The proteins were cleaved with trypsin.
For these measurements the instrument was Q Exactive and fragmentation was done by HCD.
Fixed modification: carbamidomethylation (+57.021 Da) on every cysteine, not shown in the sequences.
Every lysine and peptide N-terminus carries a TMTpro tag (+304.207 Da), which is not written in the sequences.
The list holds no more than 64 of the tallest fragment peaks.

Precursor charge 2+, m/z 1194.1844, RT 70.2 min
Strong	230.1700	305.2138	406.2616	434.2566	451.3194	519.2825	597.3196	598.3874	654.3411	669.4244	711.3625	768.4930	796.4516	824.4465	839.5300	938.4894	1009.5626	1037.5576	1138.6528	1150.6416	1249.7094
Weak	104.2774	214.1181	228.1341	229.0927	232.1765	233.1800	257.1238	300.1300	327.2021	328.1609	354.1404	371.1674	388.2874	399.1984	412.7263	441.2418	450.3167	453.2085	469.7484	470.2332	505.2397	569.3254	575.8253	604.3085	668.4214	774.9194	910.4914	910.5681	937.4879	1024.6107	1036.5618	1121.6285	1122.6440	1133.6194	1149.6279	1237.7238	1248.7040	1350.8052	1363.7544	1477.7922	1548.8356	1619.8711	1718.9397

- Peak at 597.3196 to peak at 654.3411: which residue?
  The residue matching the gap of 57.0215 is glycine (G), residue mass 57.0215.

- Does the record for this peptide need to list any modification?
  Negative.

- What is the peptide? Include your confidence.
  EYGGLNVLVNNAAVAFK - secure, 99%

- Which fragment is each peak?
  214.1181 [internal-NV], 228.1341 [internal-LN], 229.0927 [internal-NN], 257.1238 [internal-NAA], 300.1300 [internal-NNA], 305.2138 [tag ion], 327.2021 [internal-LNV], 328.1609 [internal-VNN], 371.1674 [internal-NNAA], 399.1984 [internal-VNNA], 406.2616 [a1], 434.2566 [b1], 441.2418 [internal-LVNN], 451.3194 [y1], 569.3254 [a2], 597.3196 [b2], 598.3874 [y2], 654.3411 [b3], 669.4244 [y3], 711.3625 [b4], 768.4930 [y4], 796.4516 [a5], 824.4465 [b5], 839.5300 [y5], 910.4914 [a6], 910.5681 [y6], 938.4894 [b6], 1009.5626 [a7], 1024.6107 [y7], 1037.5576 [b7], 1121.6285 [y8-NH3], 1122.6440 [a8], 1133.6194 [b8-NH3], 1138.6528 [y8], 1150.6416 [b8], 1237.7238 [y9], 1249.7094 [b9], 1350.8052 [y10], 1363.7544 [b10], 1477.7922 [b11], 1548.8356 [b12], 1619.8711 [b13], 1718.9397 [b14]

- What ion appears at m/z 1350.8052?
  Assignment for m/z 1350.8052: y10, i.e. the last 10 residues (LVNNAAVAFK), charge 1+.